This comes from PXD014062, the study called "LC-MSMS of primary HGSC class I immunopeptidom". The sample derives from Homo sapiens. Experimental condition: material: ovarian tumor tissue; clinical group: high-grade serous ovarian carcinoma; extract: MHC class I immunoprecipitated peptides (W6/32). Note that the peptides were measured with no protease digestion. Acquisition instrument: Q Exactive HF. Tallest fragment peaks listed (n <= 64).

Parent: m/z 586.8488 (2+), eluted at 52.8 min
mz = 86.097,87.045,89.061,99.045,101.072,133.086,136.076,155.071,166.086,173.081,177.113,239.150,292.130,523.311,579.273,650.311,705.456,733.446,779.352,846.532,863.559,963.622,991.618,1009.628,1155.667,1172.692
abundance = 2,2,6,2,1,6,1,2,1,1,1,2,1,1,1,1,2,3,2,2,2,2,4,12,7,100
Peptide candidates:
1) RVRQPILQY (prob. 90%)
Calculated monoisotopic mass: 1171.6826 Da
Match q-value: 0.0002
Observed mass: 1171.683 Da
Order not fixed by the main ion series: R1-L7
Identified fragments:
86.10: immonium L/I
101.07: immonium Q
136.08: immonium Y
239.15: b2-NH3
292.13: y2-H2O
523.31: b4-NH3
733.45: b6-NH3
846.53: b7-NH3
863.56: b7
963.62: a8
991.62: b8
1172.69: parent